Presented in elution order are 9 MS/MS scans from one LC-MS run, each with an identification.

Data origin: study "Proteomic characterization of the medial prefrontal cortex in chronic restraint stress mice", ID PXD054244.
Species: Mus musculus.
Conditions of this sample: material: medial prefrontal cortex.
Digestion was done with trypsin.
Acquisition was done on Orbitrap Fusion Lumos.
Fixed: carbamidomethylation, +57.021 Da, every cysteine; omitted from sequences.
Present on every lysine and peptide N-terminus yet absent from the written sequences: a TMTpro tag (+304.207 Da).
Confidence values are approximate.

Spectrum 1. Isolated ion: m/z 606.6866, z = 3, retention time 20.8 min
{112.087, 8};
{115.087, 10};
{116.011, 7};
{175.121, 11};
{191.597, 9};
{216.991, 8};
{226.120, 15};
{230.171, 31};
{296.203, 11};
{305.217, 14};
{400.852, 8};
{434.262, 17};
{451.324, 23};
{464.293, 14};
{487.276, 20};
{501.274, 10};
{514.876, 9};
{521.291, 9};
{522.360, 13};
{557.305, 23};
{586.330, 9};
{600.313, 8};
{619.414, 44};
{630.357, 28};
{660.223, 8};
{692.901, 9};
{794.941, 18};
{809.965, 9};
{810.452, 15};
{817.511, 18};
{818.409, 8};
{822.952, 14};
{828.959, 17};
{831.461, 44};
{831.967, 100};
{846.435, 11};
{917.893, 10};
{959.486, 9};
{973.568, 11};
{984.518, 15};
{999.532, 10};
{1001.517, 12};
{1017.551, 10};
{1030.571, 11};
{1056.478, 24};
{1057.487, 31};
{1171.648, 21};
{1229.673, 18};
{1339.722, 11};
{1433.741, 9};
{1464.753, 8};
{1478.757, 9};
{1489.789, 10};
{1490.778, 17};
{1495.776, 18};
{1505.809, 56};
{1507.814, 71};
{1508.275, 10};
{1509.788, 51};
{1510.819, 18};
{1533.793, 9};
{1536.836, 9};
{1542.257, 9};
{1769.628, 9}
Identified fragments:
451.324 → y1
522.360 → y2
619.414 → y3
817.511 → y5
1171.648 → y8
586.330 → y8^2+
692.901 → y10^2+
434.262 → b1
1001.517 → b6
501.274 → b6^2+
600.313 → b8^2+
630.357 → b3-NH3
984.518 → b6-NH3
112.087 → immonium R-NH3
305.217 → whole tag
First choice: EGRPQEPTPAK
Conf.: firm
Theoretical neutral mass: 1817.0292 Da
Precursor error: +4.8 ppm

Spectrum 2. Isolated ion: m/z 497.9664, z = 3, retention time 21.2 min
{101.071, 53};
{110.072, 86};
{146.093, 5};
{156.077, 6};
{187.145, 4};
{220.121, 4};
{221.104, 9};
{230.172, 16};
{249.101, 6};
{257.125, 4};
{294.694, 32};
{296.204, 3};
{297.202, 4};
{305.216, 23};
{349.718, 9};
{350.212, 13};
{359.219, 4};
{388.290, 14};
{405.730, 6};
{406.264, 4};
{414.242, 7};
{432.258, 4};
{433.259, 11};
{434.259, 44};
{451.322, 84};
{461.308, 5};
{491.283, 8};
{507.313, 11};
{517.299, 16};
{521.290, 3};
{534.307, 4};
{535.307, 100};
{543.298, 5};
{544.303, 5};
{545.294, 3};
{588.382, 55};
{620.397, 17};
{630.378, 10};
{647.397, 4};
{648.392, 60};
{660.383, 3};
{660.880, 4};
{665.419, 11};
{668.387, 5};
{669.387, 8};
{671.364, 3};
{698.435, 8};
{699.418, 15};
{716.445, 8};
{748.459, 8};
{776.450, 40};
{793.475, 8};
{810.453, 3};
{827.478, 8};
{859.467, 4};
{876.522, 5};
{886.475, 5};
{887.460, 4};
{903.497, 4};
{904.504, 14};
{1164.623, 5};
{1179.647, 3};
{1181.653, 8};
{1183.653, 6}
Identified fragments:
451.322 → y1
588.382 → y2
294.694 → y2^2+
716.445 → y3
434.259 → b1
535.307 → b2
648.392 → b3
776.450 → b4
904.504 → b5
521.290 → b6^2+
698.435 → y3-H2O
699.418 → y3-NH3
350.212 → y3-NH3^2+
827.478 → y4-NH3
414.242 → y4-NH3^2+
517.299 → b2-H2O
630.378 → b3-H2O
406.264 → a1
507.313 → a2
620.397 → a3
748.459 → a4
257.125 → int QQ
101.071 → immonium Q
110.072 → immonium H
305.216 → whole tag
First choice: ETLQQHK
Conf.: firm
Theoretical neutral mass: 1490.8702 Da
Precursor error: +4.8 ppm

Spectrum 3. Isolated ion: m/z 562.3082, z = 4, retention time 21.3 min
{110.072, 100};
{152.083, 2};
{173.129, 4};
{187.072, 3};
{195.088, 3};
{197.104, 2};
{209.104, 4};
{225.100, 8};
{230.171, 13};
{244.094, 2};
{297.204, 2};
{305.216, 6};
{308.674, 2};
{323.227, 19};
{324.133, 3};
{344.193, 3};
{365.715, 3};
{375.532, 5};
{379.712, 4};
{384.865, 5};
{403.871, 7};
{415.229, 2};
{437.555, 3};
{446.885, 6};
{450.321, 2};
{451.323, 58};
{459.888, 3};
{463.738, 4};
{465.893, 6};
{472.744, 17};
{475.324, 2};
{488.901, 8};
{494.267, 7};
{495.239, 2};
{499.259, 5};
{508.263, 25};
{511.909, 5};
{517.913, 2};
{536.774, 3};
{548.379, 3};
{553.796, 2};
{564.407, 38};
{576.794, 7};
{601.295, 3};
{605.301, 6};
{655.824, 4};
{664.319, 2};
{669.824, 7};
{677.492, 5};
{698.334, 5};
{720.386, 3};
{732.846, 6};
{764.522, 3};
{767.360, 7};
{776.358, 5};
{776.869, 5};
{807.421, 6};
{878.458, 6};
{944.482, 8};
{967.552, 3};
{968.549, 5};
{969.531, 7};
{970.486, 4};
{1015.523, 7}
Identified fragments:
451.323 → y1
564.407 → y2
677.492 → y3
764.522 → y4
308.674 → b3^2+
344.193 → b4^2+
379.712 → b5^2+
415.229 → b6^2+
944.482 → b7
472.744 → b7^2+
1015.523 → b8
508.263 → b8^2+
576.794 → b9^2+
384.865 → b9^3+
605.301 → b10^2+
403.871 → b10^3+
669.824 → b11^2+
446.885 → b11^3+
698.334 → b12^2+
465.893 → b12^3+
463.738 → b7-H2O^2+
499.259 → b8-H2O^2+
732.846 → b13-H2O^2+
776.358 → b14-H2O^2+
187.072 → int AD
195.088 → int HG
209.104 → int AH
244.094 → int GEG
324.133 → int DAH
110.072 → immonium H
305.216 → whole tag
First choice: HSSAAADAHGEGSSLLK
Conf.: firm
Theoretical neutral mass: 2245.1948 Da
Precursor error: +4.0 ppm

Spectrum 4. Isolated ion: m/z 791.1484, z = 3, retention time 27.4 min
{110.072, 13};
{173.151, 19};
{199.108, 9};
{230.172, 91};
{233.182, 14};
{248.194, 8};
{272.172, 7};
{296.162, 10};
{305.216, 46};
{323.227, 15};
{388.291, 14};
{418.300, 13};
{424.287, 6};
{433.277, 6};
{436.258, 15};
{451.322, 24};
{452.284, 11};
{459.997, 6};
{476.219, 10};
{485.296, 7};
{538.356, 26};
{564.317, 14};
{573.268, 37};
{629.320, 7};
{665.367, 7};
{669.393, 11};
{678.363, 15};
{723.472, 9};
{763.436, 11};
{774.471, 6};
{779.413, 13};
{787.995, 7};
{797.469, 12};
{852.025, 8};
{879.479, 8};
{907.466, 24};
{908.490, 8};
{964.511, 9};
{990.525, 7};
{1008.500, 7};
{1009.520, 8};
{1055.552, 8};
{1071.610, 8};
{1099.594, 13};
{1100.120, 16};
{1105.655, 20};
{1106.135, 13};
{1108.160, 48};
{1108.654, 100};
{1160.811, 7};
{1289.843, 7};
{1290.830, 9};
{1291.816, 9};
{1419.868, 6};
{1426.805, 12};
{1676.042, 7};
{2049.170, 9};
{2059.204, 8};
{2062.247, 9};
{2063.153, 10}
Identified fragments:
451.322 → y1
538.356 → y2
669.393 → y3
1055.552 → y6
452.284 → b1
723.472 → b4^2+
787.995 → b5^2+
852.025 → b6^2+
908.490 → y5-H2O
424.287 → a1
305.216 → whole tag
First choice: FKKEEQMSK
Conf.: good
Theoretical neutral mass: 2370.4087 Da
Precursor error: +6.2 ppm

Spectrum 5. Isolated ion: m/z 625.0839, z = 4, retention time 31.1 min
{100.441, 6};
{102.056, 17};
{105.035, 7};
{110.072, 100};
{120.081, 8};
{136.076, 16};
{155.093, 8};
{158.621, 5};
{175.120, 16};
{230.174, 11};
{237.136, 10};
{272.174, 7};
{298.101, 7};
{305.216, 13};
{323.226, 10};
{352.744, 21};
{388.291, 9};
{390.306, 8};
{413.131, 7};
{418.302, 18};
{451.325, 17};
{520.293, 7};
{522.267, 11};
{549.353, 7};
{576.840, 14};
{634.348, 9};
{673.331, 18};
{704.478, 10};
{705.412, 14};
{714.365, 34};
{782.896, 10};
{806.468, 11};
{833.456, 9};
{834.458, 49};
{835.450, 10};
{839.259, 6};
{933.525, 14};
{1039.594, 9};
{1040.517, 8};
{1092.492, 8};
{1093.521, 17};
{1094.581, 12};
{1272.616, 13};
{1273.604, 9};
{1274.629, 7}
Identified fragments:
175.120 → y1
272.174 → y2
704.478 → y3
352.744 → y3^2+
1039.594 → y6
520.293 → y6^2+
576.840 → y7^2+
634.348 → y8^2+
714.365 → y9^2+
782.896 → y10^2+
522.267 → y10^3+
1040.517 → y15^2+
418.302 → b1
705.412 → b4
834.458 → b5
933.525 → b6
673.331 → b9^2+
390.306 → a1
237.136 → int VH
298.101 → int HC
102.056 → immonium E
110.072 → immonium H
136.076 → immonium Y
305.216 → whole tag
First choice: ITEGEVHCDIYGDKPR
Conf.: firm
Theoretical neutral mass: 2496.2928 Da
Precursor error: +5.5 ppm

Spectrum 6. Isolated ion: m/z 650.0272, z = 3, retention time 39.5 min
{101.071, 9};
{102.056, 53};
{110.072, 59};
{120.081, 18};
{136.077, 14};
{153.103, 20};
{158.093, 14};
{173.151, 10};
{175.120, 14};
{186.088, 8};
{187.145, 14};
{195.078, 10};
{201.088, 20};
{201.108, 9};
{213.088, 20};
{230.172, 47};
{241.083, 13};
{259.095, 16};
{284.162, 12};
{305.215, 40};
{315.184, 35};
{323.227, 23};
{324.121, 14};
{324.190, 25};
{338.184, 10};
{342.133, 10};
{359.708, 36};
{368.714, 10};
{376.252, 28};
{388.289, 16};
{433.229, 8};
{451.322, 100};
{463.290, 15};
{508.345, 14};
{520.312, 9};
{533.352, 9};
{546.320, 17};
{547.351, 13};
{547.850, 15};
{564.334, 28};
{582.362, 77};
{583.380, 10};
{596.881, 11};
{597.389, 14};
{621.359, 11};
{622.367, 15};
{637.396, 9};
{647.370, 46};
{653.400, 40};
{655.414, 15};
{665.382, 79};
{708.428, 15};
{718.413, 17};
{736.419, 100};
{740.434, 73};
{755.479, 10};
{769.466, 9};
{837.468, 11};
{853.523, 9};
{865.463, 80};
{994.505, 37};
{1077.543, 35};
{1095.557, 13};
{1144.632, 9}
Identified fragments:
451.322 → y1
582.362 → y2
653.400 → y3
740.434 → y4
853.523 → y5
376.252 → b1
463.290 → b2
564.334 → b3
665.382 → b4
736.419 → b5
865.463 → b6
994.505 → b7
1095.557 → b8
546.320 → b3-H2O
647.370 → b4-H2O
718.413 → b5-H2O
1077.543 → b8-H2O
708.428 → a5
837.468 → a6
201.088 → int AE
241.083 → int EE-H2O
259.095 → int EE
102.056 → immonium E
305.215 → whole tag
First choice: ASTTAEETISAMK
Conf.: firm
Theoretical neutral mass: 1947.0480 Da
Precursor error: +6.0 ppm

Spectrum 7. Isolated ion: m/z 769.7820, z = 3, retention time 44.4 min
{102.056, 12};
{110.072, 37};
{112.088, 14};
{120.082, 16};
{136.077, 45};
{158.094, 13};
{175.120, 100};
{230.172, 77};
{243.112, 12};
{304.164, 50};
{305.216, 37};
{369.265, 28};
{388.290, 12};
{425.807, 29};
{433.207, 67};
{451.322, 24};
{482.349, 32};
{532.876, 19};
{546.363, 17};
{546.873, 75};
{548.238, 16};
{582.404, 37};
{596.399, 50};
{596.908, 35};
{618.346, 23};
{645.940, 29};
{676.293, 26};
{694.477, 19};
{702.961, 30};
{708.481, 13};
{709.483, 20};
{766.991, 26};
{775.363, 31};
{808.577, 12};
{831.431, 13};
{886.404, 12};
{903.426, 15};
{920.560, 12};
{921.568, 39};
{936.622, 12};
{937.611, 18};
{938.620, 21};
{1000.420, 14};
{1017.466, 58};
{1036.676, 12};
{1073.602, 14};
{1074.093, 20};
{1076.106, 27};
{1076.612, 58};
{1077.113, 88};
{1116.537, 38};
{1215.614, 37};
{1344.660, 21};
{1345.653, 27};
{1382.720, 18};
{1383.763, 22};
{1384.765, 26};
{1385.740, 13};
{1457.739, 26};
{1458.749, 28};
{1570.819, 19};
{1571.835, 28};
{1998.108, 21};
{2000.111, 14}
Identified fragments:
175.120 → y1
304.164 → y2
433.207 → y3
548.238 → y4
676.293 → y5
775.363 → y6
903.426 → y7
1017.466 → y8
1116.537 → y9
1215.614 → y10
1344.660 → y11
1457.739 → y12
1570.819 → y13
369.265 → b1^2+
425.807 → b2^2+
482.349 → b3^2+
546.873 → b4^2+
596.399 → b5^2+
645.940 → b6^2+
702.961 → b7^2+
766.991 → b8^2+
158.094 → y1-NH3
886.404 → y7-NH3
243.112 → int NQ
102.056 → immonium E
112.088 → immonium R-NH3
305.216 → whole tag
1345.653 → y11 iso1
1458.749 → y12 iso1
1571.835 → y13 iso1
First choice: KILEVVNQVQDEER
Conf.: firm
Theoretical neutral mass: 2306.3091 Da
Precursor error: +6.5 ppm

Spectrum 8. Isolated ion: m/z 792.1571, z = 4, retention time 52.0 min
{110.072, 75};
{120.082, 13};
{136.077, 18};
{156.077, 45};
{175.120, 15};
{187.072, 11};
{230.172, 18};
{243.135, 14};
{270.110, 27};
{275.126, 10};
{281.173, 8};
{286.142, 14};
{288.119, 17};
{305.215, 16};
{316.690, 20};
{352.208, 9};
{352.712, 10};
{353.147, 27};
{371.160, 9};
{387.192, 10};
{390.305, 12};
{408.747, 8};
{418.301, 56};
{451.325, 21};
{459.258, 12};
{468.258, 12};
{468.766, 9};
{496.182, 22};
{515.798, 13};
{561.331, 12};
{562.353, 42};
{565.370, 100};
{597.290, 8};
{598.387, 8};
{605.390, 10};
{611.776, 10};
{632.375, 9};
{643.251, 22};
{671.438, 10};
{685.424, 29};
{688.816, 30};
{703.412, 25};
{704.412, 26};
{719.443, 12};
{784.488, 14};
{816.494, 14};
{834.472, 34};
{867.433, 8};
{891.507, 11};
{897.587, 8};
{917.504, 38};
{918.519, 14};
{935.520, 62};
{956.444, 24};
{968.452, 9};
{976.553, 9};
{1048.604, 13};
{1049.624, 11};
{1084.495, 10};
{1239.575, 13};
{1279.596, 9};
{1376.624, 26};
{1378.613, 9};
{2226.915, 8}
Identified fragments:
156.077 → y1
1376.624 → y11
688.816 → y11^2+
418.301 → b1
565.370 → b2
719.443 → b4
834.472 → b5
935.520 → b6
1048.604 → b7
275.126 → y2-H2O
917.504 → b6-H2O
390.305 → a1
187.072 → int GE
243.135 → int LE
270.110 → int PGD
286.142 → int GEV
288.119 → int ETG
371.160 → int PGDT
387.192 → int GDTI
110.072 → immonium H
120.082 → immonium F
305.215 → whole tag
First choice: IFPGDTILETGEVIPPMRDFPDQHH
Conf.: good
Theoretical neutral mass: 3164.5926 Da
Precursor error: +2.1 ppm
Probably mixed in: GAQAAIVVYDITNQETFAR/3 at m/z 791.10, with y1 175.120, b3 561.331, b4 632.375, b5 703.412, b6 816.494

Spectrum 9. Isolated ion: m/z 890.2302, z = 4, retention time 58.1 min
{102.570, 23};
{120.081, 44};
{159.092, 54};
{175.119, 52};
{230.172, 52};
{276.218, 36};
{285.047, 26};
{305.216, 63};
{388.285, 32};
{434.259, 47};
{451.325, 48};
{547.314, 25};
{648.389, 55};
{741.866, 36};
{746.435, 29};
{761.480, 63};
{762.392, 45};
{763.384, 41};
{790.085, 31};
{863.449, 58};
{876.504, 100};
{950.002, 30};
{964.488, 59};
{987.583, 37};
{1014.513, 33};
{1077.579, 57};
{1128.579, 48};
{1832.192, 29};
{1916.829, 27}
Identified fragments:
175.119 → y1
762.392 → y8
863.449 → y9
964.488 → y10
1077.579 → y11
434.259 → b1
648.389 → b3
761.480 → b4
876.504 → b5
950.002 → b10^2+
1014.513 → b11^2+
120.081 → immonium F
159.092 → immonium W
305.216 → whole tag
First choice: ETLIDWCDEKELNLILTTGGTGFAPR
Conf.: good
Theoretical neutral mass: 3556.8733 Da
Precursor error: +5.2 ppm